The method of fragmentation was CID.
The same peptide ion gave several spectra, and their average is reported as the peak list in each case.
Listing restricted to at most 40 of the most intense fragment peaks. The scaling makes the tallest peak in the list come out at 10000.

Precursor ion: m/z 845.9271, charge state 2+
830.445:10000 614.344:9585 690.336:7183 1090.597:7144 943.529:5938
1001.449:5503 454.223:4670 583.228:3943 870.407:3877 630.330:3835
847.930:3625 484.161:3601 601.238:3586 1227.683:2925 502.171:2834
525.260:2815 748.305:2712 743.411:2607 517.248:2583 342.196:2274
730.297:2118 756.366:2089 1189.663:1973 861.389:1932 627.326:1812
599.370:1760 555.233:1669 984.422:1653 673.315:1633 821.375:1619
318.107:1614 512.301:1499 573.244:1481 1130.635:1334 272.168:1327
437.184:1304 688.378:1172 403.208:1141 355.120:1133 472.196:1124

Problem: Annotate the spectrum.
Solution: 272.17 y2, 403.21 y3, 517.25 y4, 630.33 y5, 743.41 y6, 830.45 y7, 943.53 y8, 1090.60 y9, 1189.66 y10, 502.17 b5, 601.24 b6, 748.31 b7, 861.39 b8, 355.12 b4-H2O, 484.16 b5-H2O, 583.23 b6-H2O, 730.30 b7-H2O, 573.24 a6

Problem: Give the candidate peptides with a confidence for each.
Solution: EEGGEVFISLLNMPR
Assignment confidence: 0.99

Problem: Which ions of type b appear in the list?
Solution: b5, b6, b7 and b8.